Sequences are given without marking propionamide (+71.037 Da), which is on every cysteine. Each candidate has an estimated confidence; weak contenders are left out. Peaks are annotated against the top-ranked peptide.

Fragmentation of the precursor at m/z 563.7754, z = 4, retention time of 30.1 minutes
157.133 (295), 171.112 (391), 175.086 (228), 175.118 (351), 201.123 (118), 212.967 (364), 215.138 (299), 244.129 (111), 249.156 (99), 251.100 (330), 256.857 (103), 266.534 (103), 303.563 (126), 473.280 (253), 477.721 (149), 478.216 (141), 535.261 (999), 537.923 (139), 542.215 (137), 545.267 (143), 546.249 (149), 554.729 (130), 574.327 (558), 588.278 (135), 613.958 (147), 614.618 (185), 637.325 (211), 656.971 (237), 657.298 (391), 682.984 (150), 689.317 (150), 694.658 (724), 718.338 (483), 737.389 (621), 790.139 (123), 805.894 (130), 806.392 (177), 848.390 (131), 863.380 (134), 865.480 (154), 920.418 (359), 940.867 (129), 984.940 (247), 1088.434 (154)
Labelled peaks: 175.118: y1 +R, 473.280: y4 +AVQ, 574.327: y5 +T, 737.389: y6 +Y, 865.480: y7 +K, 805.894: y13++, 920.418: y15++ +ND, 613.958: y15+++, 984.940: y16++ +E, 656.971: y16+++, 694.658: y17+++ +L, 718.338: y18+++ +A, 171.112: b2 +VA, 806.392: y13++ iso1
Top hit: VALENDDRSEEEKYTAVQR
Estimated probability: 0.99
Lower-ranked matches: -
Theoretical neutral mass: 2251.0717 Da; Matched intensity: 44%; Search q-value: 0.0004; Protein: Ataxin 2 (ATXN2, E1BE88); Location: 440-458; Taxon: Bos taurus; Precursor neutral mass: 2251.072 Da

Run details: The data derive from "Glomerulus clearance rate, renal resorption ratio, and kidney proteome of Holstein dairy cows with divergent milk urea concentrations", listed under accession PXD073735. The sample originates from Bos taurus. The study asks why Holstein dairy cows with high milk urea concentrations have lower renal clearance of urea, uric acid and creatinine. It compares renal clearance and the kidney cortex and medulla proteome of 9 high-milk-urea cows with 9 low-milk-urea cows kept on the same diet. Conditions of this sample: strain: German Holstein; material: kidney cortex and medulla; medium: total mixed ration, 15% crude protein. Peptides were generated by digestion with trypsin. Instrument used: Q Exactive HF.